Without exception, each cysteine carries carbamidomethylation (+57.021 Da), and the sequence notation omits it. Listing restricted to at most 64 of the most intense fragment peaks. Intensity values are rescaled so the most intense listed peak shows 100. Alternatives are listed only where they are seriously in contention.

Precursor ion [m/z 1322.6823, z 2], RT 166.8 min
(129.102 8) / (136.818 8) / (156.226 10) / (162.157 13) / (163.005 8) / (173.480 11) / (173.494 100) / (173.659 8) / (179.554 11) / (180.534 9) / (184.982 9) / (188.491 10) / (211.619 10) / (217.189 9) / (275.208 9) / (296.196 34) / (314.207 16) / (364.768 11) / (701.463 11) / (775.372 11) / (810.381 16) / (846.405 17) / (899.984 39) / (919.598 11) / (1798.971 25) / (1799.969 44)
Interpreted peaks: 275.208 = y(2) +KK, 701.463 = y(6), 1798.971 = y(17), 899.984 = y(17)^2+, 314.207 = b(3) +LSL, 775.372 = b(7), 846.405 = b(8) +A, 129.102 = y(1)-H2O, 296.196 = b(3)-H2O, 1799.969 = y(17) iso1
Interpretation: LSLVCDSAPGPITMDLTGDLEALKK (about even, 60%)

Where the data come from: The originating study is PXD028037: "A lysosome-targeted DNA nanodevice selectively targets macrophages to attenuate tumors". The sample was prepared from Mus musculus. Protease: trypsin. MS instrument: Orbitrap Fusion Lumos | fragmentation: HCD.